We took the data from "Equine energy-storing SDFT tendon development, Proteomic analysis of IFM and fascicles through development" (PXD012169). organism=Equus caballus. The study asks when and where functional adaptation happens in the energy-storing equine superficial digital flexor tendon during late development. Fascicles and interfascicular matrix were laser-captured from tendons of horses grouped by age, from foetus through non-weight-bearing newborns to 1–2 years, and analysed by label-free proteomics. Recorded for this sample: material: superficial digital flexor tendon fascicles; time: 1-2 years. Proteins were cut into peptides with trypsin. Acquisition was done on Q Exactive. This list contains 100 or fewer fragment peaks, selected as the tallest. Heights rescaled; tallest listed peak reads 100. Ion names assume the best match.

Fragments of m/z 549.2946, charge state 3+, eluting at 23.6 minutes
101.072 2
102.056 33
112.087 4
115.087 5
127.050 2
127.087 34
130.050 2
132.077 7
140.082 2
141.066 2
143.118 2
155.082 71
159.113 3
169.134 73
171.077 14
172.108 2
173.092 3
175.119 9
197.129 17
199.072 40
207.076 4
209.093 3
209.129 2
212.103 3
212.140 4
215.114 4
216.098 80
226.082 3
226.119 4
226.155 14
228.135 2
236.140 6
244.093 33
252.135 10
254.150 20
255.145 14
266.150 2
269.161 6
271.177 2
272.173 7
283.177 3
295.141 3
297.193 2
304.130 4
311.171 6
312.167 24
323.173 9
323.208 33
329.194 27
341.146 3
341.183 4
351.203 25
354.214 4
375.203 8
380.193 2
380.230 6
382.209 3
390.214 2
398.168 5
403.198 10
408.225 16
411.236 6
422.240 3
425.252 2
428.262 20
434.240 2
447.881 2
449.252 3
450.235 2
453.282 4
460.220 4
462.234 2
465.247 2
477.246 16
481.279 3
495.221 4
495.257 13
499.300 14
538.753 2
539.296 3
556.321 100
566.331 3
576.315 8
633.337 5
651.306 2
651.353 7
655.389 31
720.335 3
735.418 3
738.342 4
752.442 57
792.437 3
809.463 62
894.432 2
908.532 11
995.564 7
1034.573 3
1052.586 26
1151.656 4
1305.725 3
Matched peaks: [(556.321, "y6"), (216.098, "a2"), (169.134, "internal-PV-CO"), (155.082, "internal-PG"), (809.463, "y9"), (752.442, "y8"), (127.087, "internal-PG-CO"), (102.056, "immonium E"), (244.093, "b2"), (655.389, "y7"), (329.194, "y3"), (1052.586, "y12"), (351.203, "internal-PGPV"), (312.167, "y3-NH3"), (428.262, "y4"), (254.150, "internal-GPV"), (197.129, "internal-PV"), (408.225, "internal-PGPVG"), (255.145, "y2-NH3"), (499.300, "y5"), (495.257, "internal-PGPVGS"), (908.532, "y10"), (252.135, "internal-PGP"), (175.119, "y1"), (272.173, "y2"), (995.564, "y11"), (411.236, "y4-NH3"), (311.171, "internal-GPVG"), (398.168, "b4"), (495.221, "b5"), (341.183, "internal-PVGS"), (1151.656, "y13"), (112.087, "immonium R-NH3"), (738.342, "b8"), (720.335, "b8-H2O"), (539.296, "y6-NH3"), (792.437, "y9-NH3"), (735.418, "y8-NH3"), (341.146, "b3"), (1305.725, "y15"), (1034.573, "y12-H2O"), (481.279, "internal-PVGAVG"), (226.082, "b2-H2O"), (651.306, "b7"), (894.432, "b10"), (228.135, "internal-VGA")]
Best match: (+57.02)-GEPGPVGSVGPVGAVGPR
Conf.: likely
Neutral mass: 1644.862 Da